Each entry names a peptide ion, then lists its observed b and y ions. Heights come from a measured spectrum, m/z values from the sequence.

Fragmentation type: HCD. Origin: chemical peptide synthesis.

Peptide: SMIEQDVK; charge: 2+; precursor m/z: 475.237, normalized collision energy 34
147.113 | 100 [y1]
731.393 | 97 [y6]
618.309 | 53 [y5]
246.181 | 36 [y2]
219.080 | 31 [b2]
489.267 | 24 [y4]
803.360 | 21 [b7]
361.208 | 13 [y3]
332.164 | 6 [b3]
245.137 | 4 [y4 2+]
862.434 | 4 [y7]

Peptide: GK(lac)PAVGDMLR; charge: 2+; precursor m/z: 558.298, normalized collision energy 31
858.450 | 100 [y8]
429.729 | 38 [y8 2+]
258.145 | 34 [b2]
690.360 | 19 [y6]
591.292 | 19 [y5]
761.397 | 12 [y7]
419.243 | 9 [y3]
175.119 | 8 [y1]
426.235 | 3 [b4]
525.303 | 3 [b5]
534.270 | 2 [y4]
529.787 | 1 [y9 2+]
288.203 | 1 [y2]
345.684 | 1 [y6 2+]
941.476 | 1 [b9]
582.325 | 1 [b6]
471.242 | 1 [b9 2+]
355.198 | 1 [b3]
263.155 | 1 [b5 2+]

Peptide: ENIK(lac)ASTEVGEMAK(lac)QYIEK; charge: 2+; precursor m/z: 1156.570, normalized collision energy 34
244.093 | 100 [b2]
1268.619 | 63 [y10]
880.477 | 40 [y6]
552.303 | 39 [y4]
357.177 | 38 [b3]
680.361 | 34 [y5]
1755.847 | 28 [y15]
1082.555 | 27 [y8]
1684.810 | 27 [y14]
1367.688 | 25 [y11]
557.293 | 24 [b4]
951.515 | 23 [y7]
628.330 | 23 [b5]
147.113 | 19 [y1]
389.239 | 17 [y3]
276.155 | 16 [y2]
1496.730 | 12 [y12]
1597.778 | 11 [y13]

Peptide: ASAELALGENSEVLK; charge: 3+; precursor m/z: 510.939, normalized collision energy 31
875.447 | 100 [y8]
159.076 | 90 [b2]
689.383 | 70 [y6]
147.113 | 59 [y1]
543.277 | 46 [b6]
260.197 | 39 [y2]
575.340 | 29 [y5]
472.240 | 28 [b5]
359.156 | 28 [b4]
359.265 | 17 [y3]
988.531 | 16 [y9]
488.308 | 14 [y4]
494.769 | 13 [y9 2+]
438.227 | 13 [y8 2+]
818.425 | 13 [y7]
230.114 | 13 [b3]
656.361 | 7 [b7]
713.383 | 7 [b8]
1059.568 | 5 [y10]
651.351 | 3 [y12 2+]
730.386 | 3 [y14 2+]
586.830 | 2 [y11 2+]
1043.500 | 2 [b11]
842.425 | 2 [b9]
1172.652 | 1 [y11]

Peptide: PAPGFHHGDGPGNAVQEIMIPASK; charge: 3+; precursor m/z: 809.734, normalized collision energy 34
402.235 | 100 [y4]
656.794 | 21 [b14 2+]
169.097 | 19 [b2]
234.145 | 16 [y2]
1016.544 | 15 [y9]
834.879 | 11 [b17 2+]
646.359 | 11 [y6]
621.276 | 11 [b13 2+]
515.319 | 10 [y5]
759.443 | 9 [y7]
706.329 | 8 [b15 2+]
888.486 | 7 [y8]
916.406 | 7 [b9]
305.182 | 6 [y3]
891.421 | 5 [b18 2+]
147.113 | 5 [y1]
607.299 | 5 [b6]
1115.613 | 5 [y10]
744.358 | 4 [b7]
1312.582 | 4 [b14]
770.358 | 3 [b16 2+]
1130.052 | 3 [y22 2+]
1127.502 | 3 [b12]
1241.545 | 3 [b13]
801.379 | 2 [b8]
973.427 | 2 [b10]
266.150 | 1 [b3]

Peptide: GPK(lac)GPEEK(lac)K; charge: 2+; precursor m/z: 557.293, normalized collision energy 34
759.388 | 100 [y6]
355.198 | 65 [b3]
347.229 | 39 [y2]
959.504 | 32 [y7]
702.367 | 29 [y5]
528.782 | 26 [y8 2+]
147.113 | 19 [y1]
155.081 | 11 [b2]
412.219 | 10 [b4]
476.271 | 10 [y3]
480.256 | 5 [y7 2+]
967.473 | 3 [b8]
605.314 | 2 [y4]
638.314 | 2 [b6]
484.240 | 1 [b8 2+]
351.687 | 1 [y5 2+]
509.272 | 1 [b5]

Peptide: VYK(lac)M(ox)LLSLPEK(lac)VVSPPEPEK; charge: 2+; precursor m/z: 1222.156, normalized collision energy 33
696.356 | 100 [y6]
1407.737 | 38 [y12]
783.388 | 34 [y7]
463.255 | 26 [b3]
373.208 | 22 [y3]
610.291 | 13 [b4]
599.304 | 8 [y5]
1607.853 | 8 [y14]
723.375 | 7 [b5]
1520.821 | 6 [y13]
1181.641 | 6 [y10]
882.457 | 5 [y8]
147.113 | 5 [y1]
263.139 | 3 [b2]

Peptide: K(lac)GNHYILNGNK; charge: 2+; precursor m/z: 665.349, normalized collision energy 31
147.113 | 100 [y1]
672.310 | 60 [b5]
432.220 | 60 [y4]
785.394 | 57 [b6]
545.304 | 46 [y5]
509.247 | 46 [b4]
821.452 | 45 [y7]
372.188 | 42 [b3]
958.510 | 41 [y8]
318.177 | 38 [y3]
258.145 | 34 [b2]
479.759 | 34 [y8 2+]
658.388 | 33 [y6]
898.478 | 28 [b7]
261.156 | 25 [y2]
535.275 | 12 [b9 2+]
565.291 | 8 [y10 2+]
1183.585 | 7 [b10]
536.780 | 5 [y9 2+]
1069.542 | 5 [b9]
449.743 | 5 [b7 2+]
1129.575 | 4 [y10]
336.659 | 4 [b5 2+]

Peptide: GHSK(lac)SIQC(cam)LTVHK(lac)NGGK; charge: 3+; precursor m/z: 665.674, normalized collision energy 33
195.088 | 100 [b2]
712.374 | 58 [y6]
912.490 | 48 [y8]
575.315 | 34 [y5]
811.442 | 31 [y7]
810.410 | 24 [b7]
356.690 | 20 [y6 2+]
569.268 | 19 [b5]
288.161 | 18 [y5 2+]
282.120 | 17 [b3]
375.199 | 17 [y4]
682.352 | 16 [b6]
710.854 | 16 [b12 2+]
1025.574 | 15 [y9]
482.236 | 11 [b4]
147.113 | 11 [y1]
261.156 | 10 [y3]
204.134 | 7 [y2]
406.225 | 7 [y7 2+]
456.749 | 6 [y8 2+]
405.709 | 6 [b7 2+]
1283.641 | 4 [b11]
341.680 | 3 [b6 2+]
285.138 | 3 [b5 2+]

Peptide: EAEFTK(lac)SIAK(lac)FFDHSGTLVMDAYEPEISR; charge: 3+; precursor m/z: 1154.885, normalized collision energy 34
601.330 | 100 [y5]
964.473 | 77 [y8]
1210.541 | 58 [y10]
1079.500 | 45 [y9]
330.130 | 32 [b3]
893.436 | 30 [y7]
201.087 | 30 [b2]
1309.609 | 29 [y11]
730.373 | 26 [y6]
1667.795 | 20 [y15]
1580.762 | 18 [y14]
375.235 | 18 [y3]
175.119 | 17 [y1]
1422.693 | 15 [y12]
1243.089 | 14 [y21 2+]
262.151 | 12 [y2]
1343.147 | 11 [y23 2+]
1523.741 | 11 [y13]
1207.570 | 10 [y20 2+]
902.930 | 9 [y16 2+]
1804.853 | 8 [y16]
1107.512 | 7 [y19 2+]
960.444 | 7 [y17 2+]
1443.205 | 6 [y24 2+]
1493.729 | 5 [y25 2+]
477.198 | 5 [b4]
1299.631 | 4 [y22 2+]
1919.880 | 3 [y17]
504.278 | 3 [y4]

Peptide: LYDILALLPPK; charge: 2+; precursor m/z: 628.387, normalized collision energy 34
689.387 | 100 [b6]
341.218 | 21 [y3]
392.182 | 6 [b3]
979.619 | 4 [y9]
244.166 | 4 [y2]
147.113 | 2 [y1]
638.424 | 2 [y6]
454.302 | 2 [y4]
751.508 | 1 [y7]
277.155 | 1 [b2]